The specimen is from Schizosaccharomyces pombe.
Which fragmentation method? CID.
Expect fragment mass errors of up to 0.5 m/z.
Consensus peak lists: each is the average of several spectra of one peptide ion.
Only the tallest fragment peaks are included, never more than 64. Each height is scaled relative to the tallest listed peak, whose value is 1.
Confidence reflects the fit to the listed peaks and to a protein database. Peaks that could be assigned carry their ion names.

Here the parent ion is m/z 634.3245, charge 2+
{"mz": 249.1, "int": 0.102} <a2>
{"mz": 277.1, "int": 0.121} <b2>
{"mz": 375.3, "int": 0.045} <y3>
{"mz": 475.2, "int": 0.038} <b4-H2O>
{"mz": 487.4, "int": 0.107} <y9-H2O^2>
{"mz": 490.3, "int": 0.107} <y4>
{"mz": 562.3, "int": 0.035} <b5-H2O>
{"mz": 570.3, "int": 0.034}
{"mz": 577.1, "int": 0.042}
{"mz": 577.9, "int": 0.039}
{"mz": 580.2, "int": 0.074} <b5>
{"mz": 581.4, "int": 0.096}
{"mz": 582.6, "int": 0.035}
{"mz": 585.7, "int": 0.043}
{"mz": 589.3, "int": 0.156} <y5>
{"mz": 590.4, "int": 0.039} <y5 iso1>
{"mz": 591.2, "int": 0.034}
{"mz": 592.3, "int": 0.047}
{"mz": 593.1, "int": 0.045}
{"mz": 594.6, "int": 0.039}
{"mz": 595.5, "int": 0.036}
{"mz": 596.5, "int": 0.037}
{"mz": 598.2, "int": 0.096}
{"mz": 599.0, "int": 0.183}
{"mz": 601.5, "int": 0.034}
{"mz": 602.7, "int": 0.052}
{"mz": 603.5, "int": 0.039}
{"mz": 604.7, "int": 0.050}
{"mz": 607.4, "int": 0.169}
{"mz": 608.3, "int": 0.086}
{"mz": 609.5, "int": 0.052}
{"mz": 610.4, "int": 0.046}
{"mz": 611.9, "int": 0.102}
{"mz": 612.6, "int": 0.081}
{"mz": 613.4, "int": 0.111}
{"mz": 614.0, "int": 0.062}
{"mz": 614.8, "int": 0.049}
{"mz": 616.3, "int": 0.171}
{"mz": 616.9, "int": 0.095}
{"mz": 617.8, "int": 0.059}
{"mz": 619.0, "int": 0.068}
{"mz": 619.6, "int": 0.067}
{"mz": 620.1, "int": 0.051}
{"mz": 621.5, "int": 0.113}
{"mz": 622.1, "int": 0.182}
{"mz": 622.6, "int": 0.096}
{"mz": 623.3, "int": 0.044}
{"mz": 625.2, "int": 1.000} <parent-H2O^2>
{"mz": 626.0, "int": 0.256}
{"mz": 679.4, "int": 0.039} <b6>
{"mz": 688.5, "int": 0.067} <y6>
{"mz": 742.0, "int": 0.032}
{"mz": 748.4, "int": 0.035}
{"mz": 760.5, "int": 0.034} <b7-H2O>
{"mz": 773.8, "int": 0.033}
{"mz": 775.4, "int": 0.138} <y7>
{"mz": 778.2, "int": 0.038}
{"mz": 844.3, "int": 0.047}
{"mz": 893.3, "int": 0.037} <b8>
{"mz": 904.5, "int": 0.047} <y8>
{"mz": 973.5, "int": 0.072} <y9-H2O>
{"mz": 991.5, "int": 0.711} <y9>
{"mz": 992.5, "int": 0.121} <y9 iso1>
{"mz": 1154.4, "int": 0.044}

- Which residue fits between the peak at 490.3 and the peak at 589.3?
  The separation is 99.0, consistent with valine (V) at residue mass 99.1.

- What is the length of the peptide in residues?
  Length: 11 residues.

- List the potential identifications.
  IYSESVVDLDK
Match probability: 99%

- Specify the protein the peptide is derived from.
  Rho-GTPase-activating protein 8 (rga8, Q09697), residues 346 to 356.

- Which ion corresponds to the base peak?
  m/z 625.2, ion parent-H2O^2, the whole peptide after loss of water.